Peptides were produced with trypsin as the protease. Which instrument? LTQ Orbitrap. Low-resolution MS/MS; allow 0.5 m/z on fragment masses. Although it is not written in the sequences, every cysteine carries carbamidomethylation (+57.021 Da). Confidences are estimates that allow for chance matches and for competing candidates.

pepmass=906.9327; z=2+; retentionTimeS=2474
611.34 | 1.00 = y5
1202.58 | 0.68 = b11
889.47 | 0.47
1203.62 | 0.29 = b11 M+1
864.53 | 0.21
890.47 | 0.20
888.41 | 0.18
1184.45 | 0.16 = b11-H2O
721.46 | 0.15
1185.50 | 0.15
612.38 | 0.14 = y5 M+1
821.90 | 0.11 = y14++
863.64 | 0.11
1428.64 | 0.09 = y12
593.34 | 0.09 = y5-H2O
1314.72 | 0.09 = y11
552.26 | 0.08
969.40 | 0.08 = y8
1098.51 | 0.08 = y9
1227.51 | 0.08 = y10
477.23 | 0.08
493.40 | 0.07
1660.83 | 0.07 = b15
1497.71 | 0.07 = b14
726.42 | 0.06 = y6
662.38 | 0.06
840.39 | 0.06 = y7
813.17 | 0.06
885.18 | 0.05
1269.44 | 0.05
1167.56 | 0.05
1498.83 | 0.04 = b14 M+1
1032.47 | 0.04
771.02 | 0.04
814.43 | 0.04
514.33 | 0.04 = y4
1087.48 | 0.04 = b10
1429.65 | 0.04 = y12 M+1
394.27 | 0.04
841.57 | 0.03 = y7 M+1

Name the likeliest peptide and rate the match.
* VATLNSEEENDPPTYK[Label:13C(6)], 99%